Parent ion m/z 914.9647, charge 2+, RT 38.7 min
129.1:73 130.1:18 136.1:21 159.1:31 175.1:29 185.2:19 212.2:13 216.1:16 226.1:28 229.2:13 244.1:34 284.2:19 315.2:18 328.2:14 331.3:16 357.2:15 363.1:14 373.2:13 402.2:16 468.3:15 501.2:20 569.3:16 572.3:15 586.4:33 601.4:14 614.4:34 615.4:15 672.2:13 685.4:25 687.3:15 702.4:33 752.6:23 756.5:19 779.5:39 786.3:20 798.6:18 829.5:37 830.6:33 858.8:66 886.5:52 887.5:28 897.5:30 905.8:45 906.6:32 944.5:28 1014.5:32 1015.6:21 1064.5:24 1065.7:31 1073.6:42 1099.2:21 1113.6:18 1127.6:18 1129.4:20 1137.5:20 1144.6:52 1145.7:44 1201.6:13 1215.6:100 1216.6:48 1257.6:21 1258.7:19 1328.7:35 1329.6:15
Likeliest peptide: KDAWIAAEQNPIETSR
Confidence in the match: very high, 99%
PTMs: none
Formula: C79H125N23O27
Calculated mass: 1827.9115 Da
Error: +1.8 ppm
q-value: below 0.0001
Annotation:
159.1 W immonium
175.1 y1
216.1 a2
226.1 b2-H2O
244.1 b2
315.2 b3
363.1 y3
501.2 b4
586.4 a5
614.4 b5
615.4 b5 M+1
685.4 b6
702.4 y6
756.5 b7
905.8 prec-H2O++
944.5 y8
1073.6 y9
1127.6 b10
1144.6 y10
1145.7 y10 M+1
1215.6 y11
1216.6 y11 M+1
1328.7 y12
1329.6 y12 M+1

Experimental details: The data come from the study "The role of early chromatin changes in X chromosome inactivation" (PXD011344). The sample material stems from Mus musculus. Recorded for this sample: strain: TX1072 female embryonic stem cell line or derived clone; material: embryonic stem cell nuclear extract; extract: anti-FLAG immunoprecipitation, on-bead digest. The proteins underwent trypsin digestion. MS instrument: Orbitrap Fusion | fragmentation: HCD. Fragment masses are of low resolution, good to about 0.5 m/z.